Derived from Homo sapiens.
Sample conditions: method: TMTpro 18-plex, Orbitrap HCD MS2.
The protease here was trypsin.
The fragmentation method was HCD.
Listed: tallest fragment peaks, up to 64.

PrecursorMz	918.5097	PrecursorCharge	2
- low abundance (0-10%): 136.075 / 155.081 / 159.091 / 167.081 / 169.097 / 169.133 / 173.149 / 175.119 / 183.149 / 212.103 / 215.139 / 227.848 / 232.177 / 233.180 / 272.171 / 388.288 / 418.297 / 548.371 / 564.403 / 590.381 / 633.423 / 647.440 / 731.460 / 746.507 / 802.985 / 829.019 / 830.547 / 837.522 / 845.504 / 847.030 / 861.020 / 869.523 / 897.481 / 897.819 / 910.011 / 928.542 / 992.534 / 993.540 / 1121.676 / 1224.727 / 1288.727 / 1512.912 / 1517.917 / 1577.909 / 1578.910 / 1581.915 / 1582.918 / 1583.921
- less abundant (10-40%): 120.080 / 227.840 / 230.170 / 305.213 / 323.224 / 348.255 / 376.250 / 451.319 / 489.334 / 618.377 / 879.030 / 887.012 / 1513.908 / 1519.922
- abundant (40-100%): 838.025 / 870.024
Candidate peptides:
- (+304.21)-ALELNM(+15.99)LS(+79.97)LK(+304.21) (very strong, 99%)
Modified residues: a TMTpro tag on the N-terminus, oxidation on M6, phosphorylation on S8 and a TMTpro tag on K10
Chemical formula: C66[13C]14H141N14[15N]4O25PS
Mass error: -4.1 ppm
Bond coverage: 8 of 9
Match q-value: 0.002
Source protein: Phosphoserine aminotransferase (PSAT1, Q9Y617)
Location: 324-333
Measured neutral mass: 1835.005 Da
Order not shown by the fragments: L7-S8
Marked peaks: {"y1": 451.319, "intact tag": 305.213, "b1": 376.250, "b3": 618.377, "b2": 489.334, "a1": 348.255, "b4": 731.460, "y2": 564.403, "b5": 845.504, "y4-H3PO4": 746.507, "y3-H3PO4": 633.423, "precursor-H3PO4^2": 869.523, "b6-CH4SO": 928.542, "a3": 590.381, "b6": 992.534}